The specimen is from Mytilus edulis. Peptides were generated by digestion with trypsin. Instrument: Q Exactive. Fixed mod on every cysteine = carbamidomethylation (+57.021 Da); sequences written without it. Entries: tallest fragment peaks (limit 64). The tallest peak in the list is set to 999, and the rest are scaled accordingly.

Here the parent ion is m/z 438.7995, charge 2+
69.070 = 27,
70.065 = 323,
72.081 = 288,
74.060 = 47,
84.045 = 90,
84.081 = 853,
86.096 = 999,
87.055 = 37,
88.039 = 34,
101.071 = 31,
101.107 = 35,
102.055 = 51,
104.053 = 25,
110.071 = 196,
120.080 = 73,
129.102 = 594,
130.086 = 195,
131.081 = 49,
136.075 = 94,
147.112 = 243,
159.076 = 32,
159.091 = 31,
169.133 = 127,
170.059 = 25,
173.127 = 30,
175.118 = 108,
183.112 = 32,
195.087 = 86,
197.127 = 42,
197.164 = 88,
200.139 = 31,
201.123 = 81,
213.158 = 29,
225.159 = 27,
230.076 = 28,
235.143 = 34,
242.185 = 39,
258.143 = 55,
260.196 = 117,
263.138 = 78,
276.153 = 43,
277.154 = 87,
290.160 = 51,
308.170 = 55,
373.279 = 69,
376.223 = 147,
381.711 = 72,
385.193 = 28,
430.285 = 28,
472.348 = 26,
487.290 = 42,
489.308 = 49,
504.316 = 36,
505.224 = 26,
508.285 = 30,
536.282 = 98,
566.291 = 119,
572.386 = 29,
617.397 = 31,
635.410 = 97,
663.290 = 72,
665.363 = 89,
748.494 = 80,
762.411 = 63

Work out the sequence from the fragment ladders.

Precursor record: m/z 438.7995 | charge 2+ | neutral mass 875.584 Da.

y ions: C-terminus first, starting mass water plus a proton (19.018):
y1 147.112: +128.094 = K
y2 260.196: +113.084 = L/I
y3 373.279: +113.083 = L/I
y4 472.348: +99.069 = V
y5 635.410: +163.062 = Y
y6 748.494: +113.084 = L/I
Subtracting the last y ion from MH+: 128.10 = K

With a proton (1.007) as the starting point, the b ladder from the N-terminus reads:
b2 242.185: +241.178 = a gap that may be K + L/I (this step gives no order)
b4 504.316: +262.131 = a gap that may be V + Y (this step gives no order)
b5 617.397: +113.081 = L/I
From the last b ion up to MH+ less water: 241.18 = a gap that may be K + L/I (this step gives no order)

Result: KLYVLLK, 875.584 Da (calculated). The steps do not tell L from I, so the letters chosen there are not shown by the ladders.

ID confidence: 0.99
Marked peaks:
| m/z | ion |
|---|---|
| 86.096 | immonium L/I |
| 84.081 | immonium K-NH3 |
| 129.102 | y1-H2O |
| 72.081 | immonium V |
| 147.112 | y1 |
| 130.086 | y1-NH3 |
| 376.223 | LYV internal |
| 260.196 | y2 |
| 635.410 | y5 |
| 136.075 | immonium Y |
| 748.494 | y6 |
| 373.279 | y3 |
| 489.308 | LYVL internal |
| 487.290 | b4-NH3 |
| 242.185 | b2 |
| 504.316 | b4 |
| 101.107 | a1 |
| 617.397 | b5 |
| 430.285 | precursor-NH3++ |
| 225.159 | b2-NH3 |
| 472.348 | y4 |